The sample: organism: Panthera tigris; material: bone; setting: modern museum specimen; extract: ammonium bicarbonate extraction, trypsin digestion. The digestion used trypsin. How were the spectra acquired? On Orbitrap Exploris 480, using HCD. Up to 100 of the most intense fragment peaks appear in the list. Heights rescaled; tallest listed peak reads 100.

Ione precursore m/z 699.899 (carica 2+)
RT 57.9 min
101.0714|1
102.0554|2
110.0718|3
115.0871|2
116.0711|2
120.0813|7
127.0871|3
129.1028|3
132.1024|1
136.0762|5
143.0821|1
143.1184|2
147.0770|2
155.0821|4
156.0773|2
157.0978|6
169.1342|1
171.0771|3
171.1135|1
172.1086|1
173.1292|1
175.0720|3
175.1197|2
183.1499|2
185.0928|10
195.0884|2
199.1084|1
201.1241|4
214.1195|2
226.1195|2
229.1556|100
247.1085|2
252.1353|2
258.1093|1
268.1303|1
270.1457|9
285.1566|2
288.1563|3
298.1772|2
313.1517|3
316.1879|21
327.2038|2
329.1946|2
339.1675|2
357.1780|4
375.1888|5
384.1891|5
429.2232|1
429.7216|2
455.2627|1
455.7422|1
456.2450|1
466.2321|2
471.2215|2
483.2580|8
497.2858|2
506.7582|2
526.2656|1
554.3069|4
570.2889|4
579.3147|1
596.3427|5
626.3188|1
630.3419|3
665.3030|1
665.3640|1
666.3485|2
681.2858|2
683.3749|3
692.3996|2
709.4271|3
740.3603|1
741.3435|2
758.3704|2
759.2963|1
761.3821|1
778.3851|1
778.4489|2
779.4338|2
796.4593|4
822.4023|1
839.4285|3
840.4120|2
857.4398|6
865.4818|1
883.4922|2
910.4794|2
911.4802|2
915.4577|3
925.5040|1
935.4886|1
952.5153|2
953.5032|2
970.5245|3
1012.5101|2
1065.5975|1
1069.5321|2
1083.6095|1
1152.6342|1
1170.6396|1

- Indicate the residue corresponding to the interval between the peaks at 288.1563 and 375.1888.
  The peaks are 87.0325 apart, matching serine (S) with residue mass 87.0320.

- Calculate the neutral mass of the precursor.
  1397.783 Da, calculated as (m/z − 1.00728) × 2.

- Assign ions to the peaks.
  132.10	y(1)+
229.16	y(2)+
316.19	y(3)+
175.07	b(2)+
288.16	b(3)+
375.19	b(4)+
758.37	b(8)+
857.44	b(9)+
970.52	b(10)+
1083.61	b(11)+
1170.64	b(12)+
298.18	y(3)-H2O+
270.15	b(3)-H2O+
357.18	b(4)-H2O+
626.32	b(7)-H2O+
740.36	b(8)-H2O+
741.34	b(8)-NH3+
839.43	b(9)-H2O+
840.41	b(9)-NH3+
952.52	b(10)-H2O+
953.50	b(10)-NH3+
1065.60	b(11)-H2O+
1152.63	b(12)-H2O+
147.08	a(2)+
157.10	internal SP-CO
171.11	internal PT-CO
173.13	internal SL-CO
185.09	internal SP
199.11	internal PT
201.12	internal SL
214.12	internal NV
285.16	internal ANV
327.20	internal NVL
384.19	internal PTAN
483.26	internal PTANV
596.34	internal PTANVL

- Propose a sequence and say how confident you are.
  SSLSPTANVLLSPL
Posterior probability: 0.99
Alternatives: none close

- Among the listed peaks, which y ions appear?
  y1, y2 and y3.

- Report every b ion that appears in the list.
  b2, b3, b4, b8, b9, b10, b11 and b12.